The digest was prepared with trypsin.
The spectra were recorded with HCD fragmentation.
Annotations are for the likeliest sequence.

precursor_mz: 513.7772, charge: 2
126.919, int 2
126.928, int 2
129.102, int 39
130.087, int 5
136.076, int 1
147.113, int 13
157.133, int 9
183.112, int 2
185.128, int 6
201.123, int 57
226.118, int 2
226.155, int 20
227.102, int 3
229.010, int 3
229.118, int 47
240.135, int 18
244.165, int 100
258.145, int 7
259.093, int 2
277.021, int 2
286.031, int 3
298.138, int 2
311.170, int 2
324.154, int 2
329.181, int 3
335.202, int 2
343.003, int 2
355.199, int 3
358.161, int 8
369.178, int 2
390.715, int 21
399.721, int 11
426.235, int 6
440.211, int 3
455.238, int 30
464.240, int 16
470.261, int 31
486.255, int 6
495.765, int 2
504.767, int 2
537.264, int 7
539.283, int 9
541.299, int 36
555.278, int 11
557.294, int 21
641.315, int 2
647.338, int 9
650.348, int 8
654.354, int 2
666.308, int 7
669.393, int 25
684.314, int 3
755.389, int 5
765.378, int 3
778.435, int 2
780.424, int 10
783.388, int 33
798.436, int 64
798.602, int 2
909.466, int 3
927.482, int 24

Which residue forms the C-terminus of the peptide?
Lysine, i.e. K.

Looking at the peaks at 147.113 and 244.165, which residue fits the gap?
A gap of 97.052 fits proline (P), residue mass 97.053.

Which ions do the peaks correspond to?
147.113 = y1 +K | 244.165 = y2 +P | 470.261 = y4 +PE | 541.299 = y5 +A | 669.393 = y6 +K | 335.202 = y6²⁺ | 798.436 = y7 +E | 399.721 = y7²⁺ | 927.482 = y8 +E | 464.240 = y8²⁺ | 229.118 = b2 +VE | 358.161 = b3 +E | 486.255 = b4 +K | 557.294 = b5 +A | 783.388 = b7 +PE | 129.102 = y1-H2O | 130.087 = y1-NH3 | 226.155 = y2-H2O | 355.199 = y3-H2O | 780.424 = y7-H2O | 390.715 = y7-H2O²⁺ | 909.466 = y8-H2O | 455.238 = y8-H2O²⁺ | 539.283 = b5-H2O | 765.378 = b7-H2O | 201.123 = a2 | 755.389 = a7 | 504.767 = precursor-H2O²⁺ | 227.102 = int(PE) | 240.135 = int(EK-H2O) | 258.145 = int(EK) | 259.093 = int(EE) | 298.138 = int(APE) | 311.170 = int(EKA-H2O) | 324.154 = int(PEP) | 329.181 = int(EKA) | 426.235 = int(EKAP)

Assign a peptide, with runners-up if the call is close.
VEEKAPEPK - 99%

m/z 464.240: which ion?
What appears at m/z 464.240 is y8²⁺, namely the last 8 residues (EEKAPEPK), charge 2+.

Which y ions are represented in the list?
y1, y2, y4, y5, y6, y7 and y8.

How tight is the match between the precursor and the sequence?
The deviation from the calculated m/z of 513.7769 is +0.5 ppm.

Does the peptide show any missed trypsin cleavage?
Yes, 1; the enzyme did not cut after K4.